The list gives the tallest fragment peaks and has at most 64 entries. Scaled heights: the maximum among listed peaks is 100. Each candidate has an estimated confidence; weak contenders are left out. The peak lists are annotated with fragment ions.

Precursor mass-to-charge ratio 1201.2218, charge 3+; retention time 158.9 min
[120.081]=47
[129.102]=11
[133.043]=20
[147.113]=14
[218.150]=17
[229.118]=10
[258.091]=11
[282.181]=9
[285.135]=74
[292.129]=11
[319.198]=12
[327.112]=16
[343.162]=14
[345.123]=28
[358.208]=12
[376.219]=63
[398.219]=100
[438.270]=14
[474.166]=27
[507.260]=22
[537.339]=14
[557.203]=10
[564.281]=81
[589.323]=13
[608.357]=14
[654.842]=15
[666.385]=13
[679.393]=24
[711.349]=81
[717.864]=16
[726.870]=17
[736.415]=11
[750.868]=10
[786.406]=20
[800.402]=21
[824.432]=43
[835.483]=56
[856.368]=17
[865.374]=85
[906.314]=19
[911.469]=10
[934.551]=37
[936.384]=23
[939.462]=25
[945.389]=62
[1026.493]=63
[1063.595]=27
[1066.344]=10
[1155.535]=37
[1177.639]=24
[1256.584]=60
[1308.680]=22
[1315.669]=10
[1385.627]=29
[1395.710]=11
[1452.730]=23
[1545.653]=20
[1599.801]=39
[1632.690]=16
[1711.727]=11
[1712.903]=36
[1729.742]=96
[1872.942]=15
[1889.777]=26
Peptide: no reliable match
Measured neutral mass: 3600.644 Da

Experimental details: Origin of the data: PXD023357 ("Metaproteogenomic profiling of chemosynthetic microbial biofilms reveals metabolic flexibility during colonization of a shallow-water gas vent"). Conditions of this sample: organism: microbial mat metagenome (Epsilon- and Gammaproteobacteria); material: filamentous microbial biofilm; setting: shallow-water marine gas vent, about 3 m depth; extract: total protein, Laemmli buffer and urea, in-gel trypsin digest; method: label-free nanoLC-MS/MS, C18, Q Exactive HF, data-dependent acquisition. Protease: trypsin.